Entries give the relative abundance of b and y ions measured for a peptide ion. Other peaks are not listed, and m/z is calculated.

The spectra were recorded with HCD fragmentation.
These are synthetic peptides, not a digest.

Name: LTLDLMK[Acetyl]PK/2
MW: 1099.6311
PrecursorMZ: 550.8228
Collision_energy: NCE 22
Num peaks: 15
215.139 61 b2
244.166 23 y2
328.223 2 b3
414.271 25 y3
443.250 17 b4
443.757 30 y7++
494.281 11 y8++
545.312 37 y4
556.334 10 b5
658.396 25 y5
687.375 8 b6
773.423 51 y6
857.480 9 b7
886.507 100 y7
987.554 20 y8

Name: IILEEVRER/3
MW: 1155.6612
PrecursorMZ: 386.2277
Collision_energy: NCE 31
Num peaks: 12
175.119 11 y1
227.175 7 b2
280.169 16 y4++
304.162 3 y2
344.690 11 y5++
409.212 11 y6++
465.754 100 y7++
522.296 44 y8++
559.331 2 y4
688.374 2 y5
817.416 4 y6
930.500 1 y7

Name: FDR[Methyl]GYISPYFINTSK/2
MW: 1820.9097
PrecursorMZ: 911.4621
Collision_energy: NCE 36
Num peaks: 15
147.113 29 y1
234.145 55 y2
335.193 46 y3
433.219 9 b3
449.235 55 y4
475.740 45 b8++
557.272 10 b9++
562.320 10 y5
709.388 7 y6
766.388 24 b6
853.420 50 b7
1113.536 100 b9
1260.605 68 b10
1373.689 17 b11
1487.732 9 b12

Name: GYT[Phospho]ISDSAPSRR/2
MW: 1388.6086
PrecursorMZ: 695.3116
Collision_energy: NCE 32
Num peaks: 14
175.119 39 y1
221.092 6 b2
331.220 2 y2
337.191 100 y6++
394.704 12 y7++
402.106 9 b3
438.220 52 y8++
494.762 83 y9++
515.305 20 y4
586.342 9 y5
673.374 55 y6
788.401 8 y7
875.433 32 y8
988.517 8 y9

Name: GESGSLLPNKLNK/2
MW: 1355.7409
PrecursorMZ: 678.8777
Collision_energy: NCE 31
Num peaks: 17
187.071 28 b2
274.103 12 b3
374.240 16 y3
413.761 6 y7++
418.157 12 b5
470.303 6 y8++
513.819 3 y9++
531.241 12 b6
542.330 9 y10++
585.846 39 y11++
713.430 15 y6
826.515 100 y7
939.599 16 y8
983.516 12 b10
1026.631 7 y9
1083.652 12 y10
1170.684 13 y11

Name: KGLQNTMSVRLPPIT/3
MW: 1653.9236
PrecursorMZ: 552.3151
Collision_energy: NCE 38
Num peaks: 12
120.066 75 y1
186.124 3 b2
321.682 5 b6++
427.255 6 y4
541.309 6 b5
558.303 92 b10++
614.840 100 y11++
642.357 12 b6
663.372 17 b12++
711.898 8 b13++
773.397 5 b7
882.541 6 y8

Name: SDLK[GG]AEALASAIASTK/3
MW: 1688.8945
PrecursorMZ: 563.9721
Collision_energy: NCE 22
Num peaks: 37
147.113 2 y1
203.066 9 b2
248.160 2 y2
260.160 2 y5++
295.679 2 y6++
316.150 5 b3
335.193 11 y3
339.195 10 y7++
374.714 15 y8++
379.688 3 b6++
406.230 17 y4
415.206 14 b7++
431.256 7 y9++
466.774 2 y10++
471.748 36 b8++
507.267 29 b9++
519.314 37 y5
531.295 2 y11++
550.783 9 b10++
558.288 43 b4
566.814 2 y12++
586.301 5 b11++
590.351 35 y6
629.325 7 b5
642.843 3 b12++
677.383 100 y7
687.883 12 y13++
744.425 14 y14++
748.420 79 y8
758.368 11 b6
801.938 1 y15++
829.405 52 b7
861.504 10 y9
932.541 5 y10
942.489 23 b8
1013.526 8 b9
1171.595 3 b11

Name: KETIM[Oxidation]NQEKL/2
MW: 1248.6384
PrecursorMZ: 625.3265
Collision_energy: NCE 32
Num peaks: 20
132.102 10 y1
258.145 40 b2
260.197 80 y2
359.193 20 b3
367.181 10 b6++
389.239 15 y3
431.210 5 b7++
472.277 30 b4
495.732 5 b8++
517.298 10 y4
559.779 10 b9++
619.312 25 b5
631.341 25 y5
733.355 25 b6
778.376 45 y6
861.413 35 b7
891.460 25 y7
990.456 100 b8
992.508 80 y8
1121.551 50 y9

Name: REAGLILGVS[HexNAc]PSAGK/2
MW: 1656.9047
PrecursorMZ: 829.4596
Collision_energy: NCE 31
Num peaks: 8
147.113 11 y1
204.134 47 y2
275.171 29 y3
455.279 7 b9++
459.256 100 y5
640.378 13 b6
753.462 30 b7
909.552 79 b9

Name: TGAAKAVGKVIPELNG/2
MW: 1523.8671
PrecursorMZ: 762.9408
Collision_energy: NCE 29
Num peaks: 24
159.076 8 b2
190.082 10 y2
230.114 30 b3
301.151 22 b4
303.166 8 y3
429.246 9 b5
498.814 7 b11++
500.283 19 b6
529.262 100 y5
599.351 26 b7
611.861 13 b13++
642.346 15 y6
656.373 6 b8
668.403 13 b14++
725.425 15 b15++
784.468 6 b9
883.536 16 b10
926.531 16 y9
996.620 79 b11
1025.599 15 y10
1096.636 21 y11
1222.715 5 b13
1224.731 8 y12
1335.799 6 b14

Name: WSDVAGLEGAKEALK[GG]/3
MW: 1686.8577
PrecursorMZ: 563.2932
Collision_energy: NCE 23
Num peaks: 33
261.156 100 y1
274.119 36 b2
351.711 1 y5++
374.240 23 y2
387.229 2 y6++
389.146 13 b3
415.740 11 y7++
445.277 7 y3
480.261 12 y8++
488.214 12 b4
536.803 7 y9++
559.251 9 b5
565.314 37 y10++
574.320 5 y4
600.833 57 y11++
616.273 12 b6
622.301 4 b12++
650.367 22 y12++
657.820 15 b13++
702.414 10 y5
707.880 87 y13++
714.362 16 b14++
729.357 11 b7
751.396 88 y14++
773.452 6 y6
830.473 25 y7
858.399 3 b8
959.516 14 y8
986.458 2 b10
1072.600 2 y9
1129.621 3 y10
1200.658 1 y11
1314.632 2 b13